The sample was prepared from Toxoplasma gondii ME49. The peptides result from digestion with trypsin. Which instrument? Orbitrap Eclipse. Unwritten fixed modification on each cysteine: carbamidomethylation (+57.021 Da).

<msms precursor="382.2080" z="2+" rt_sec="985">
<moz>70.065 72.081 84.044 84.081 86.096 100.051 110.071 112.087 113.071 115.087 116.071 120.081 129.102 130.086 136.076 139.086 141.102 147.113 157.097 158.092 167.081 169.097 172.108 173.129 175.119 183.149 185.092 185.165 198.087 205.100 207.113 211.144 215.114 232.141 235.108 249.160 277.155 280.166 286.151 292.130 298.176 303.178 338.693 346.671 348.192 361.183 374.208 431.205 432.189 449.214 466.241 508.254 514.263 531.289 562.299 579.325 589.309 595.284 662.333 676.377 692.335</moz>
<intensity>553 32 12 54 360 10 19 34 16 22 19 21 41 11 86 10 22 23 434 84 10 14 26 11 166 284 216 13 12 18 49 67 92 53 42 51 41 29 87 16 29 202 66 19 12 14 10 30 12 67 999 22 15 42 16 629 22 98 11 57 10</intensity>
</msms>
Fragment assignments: 175.119 -> y1, 232.141 -> y2, 303.178 -> y3, 466.241 -> y4, 579.325 -> y5, 676.377 -> y6, 338.693 -> y6 2+, 185.092 -> b2, 298.176 -> b3, 158.092 -> y1-NH3, 215.114 -> y2-NH3, 286.151 -> y3-NH3, 449.214 -> y4-NH3, 562.299 -> y5-NH3, 167.081 -> b2-H2O, 280.166 -> b3-H2O, 514.263 -> b5-H2O, 157.097 -> a2, 183.149 -> int. PI-CO, 207.113 -> int. YA-CO, 211.144 -> int. PI, 235.108 -> int. YA, 249.160 -> int. IY-CO, 277.155 -> int. IY, 292.130 -> int. YAG, 348.192 -> int. IYA, 374.208 -> int. PIY, 70.065 -> immonium P, 86.096 -> immonium L/I, 112.087 -> immonium R-NH3, 136.076 -> immonium Y
Sequences that fit: {"SPIYAGR": 0.99}
Modified residues: none; Theoretical neutral mass: 762.4024 Da; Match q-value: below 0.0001; From protein: 2-oxoglutarate dehydrogenase, mitochondrial (TGME49_244200, S8F732); Residues: 1064-1070; Taxon: Toxoplasma gondii
Probably co-isolated: APSFGER, charge 2, m/z 382.19; its peaks: 169.097 -> b2, 361.183 -> y3, 508.254 -> y4, 595.284 -> y5, 692.335 -> y6